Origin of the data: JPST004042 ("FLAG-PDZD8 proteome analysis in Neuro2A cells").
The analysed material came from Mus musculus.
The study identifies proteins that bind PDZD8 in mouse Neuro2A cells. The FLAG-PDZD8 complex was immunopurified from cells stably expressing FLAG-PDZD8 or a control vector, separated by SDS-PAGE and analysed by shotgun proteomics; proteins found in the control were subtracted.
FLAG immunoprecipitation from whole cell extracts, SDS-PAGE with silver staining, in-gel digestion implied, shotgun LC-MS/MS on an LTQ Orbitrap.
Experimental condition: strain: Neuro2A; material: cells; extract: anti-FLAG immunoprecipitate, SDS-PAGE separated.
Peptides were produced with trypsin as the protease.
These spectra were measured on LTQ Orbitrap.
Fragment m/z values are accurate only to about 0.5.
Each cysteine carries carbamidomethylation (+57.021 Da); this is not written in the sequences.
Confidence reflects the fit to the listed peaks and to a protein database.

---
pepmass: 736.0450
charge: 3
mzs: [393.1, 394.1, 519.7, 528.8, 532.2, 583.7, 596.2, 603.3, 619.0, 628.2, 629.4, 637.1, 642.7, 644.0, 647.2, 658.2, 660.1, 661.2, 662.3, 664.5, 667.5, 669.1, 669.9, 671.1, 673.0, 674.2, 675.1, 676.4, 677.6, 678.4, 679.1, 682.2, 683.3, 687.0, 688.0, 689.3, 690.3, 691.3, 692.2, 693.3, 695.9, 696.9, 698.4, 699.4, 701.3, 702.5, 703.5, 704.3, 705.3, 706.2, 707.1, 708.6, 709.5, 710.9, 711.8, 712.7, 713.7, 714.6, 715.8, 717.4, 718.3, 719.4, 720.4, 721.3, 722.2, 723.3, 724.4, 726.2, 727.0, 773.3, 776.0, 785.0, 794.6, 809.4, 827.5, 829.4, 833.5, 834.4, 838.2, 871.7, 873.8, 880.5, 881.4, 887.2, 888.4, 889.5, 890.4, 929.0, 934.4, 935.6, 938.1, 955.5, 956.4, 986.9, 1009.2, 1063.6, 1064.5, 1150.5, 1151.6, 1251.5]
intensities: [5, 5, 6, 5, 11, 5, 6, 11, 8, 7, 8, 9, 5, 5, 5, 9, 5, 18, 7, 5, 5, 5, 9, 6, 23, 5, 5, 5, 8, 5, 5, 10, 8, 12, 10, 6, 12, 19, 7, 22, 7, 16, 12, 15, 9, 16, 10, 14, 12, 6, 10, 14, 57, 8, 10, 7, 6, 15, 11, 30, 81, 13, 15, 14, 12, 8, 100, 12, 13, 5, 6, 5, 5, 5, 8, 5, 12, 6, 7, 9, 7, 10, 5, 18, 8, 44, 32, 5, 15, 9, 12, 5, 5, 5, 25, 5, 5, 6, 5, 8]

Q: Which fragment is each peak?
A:
ion	m/z
y6	603.3
y8 +TE	833.5
y9 +T	934.4
y10 +E	1063.6
y11 +S	1150.5
y12 +T	1251.5
y13++ +K	690.3
y17++	889.5
y20+++ +GNK	693.3
b8	827.5
b9 +K	955.5
b10++ +T	528.8
b12++ +SE	637.1
b8-H2O	809.4
y8 M+1	834.4
y11 M+1	1151.6

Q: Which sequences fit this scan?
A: EGNKPSTLKTSETTEAAQVSK
Chance of being right: 99%
Could also be: -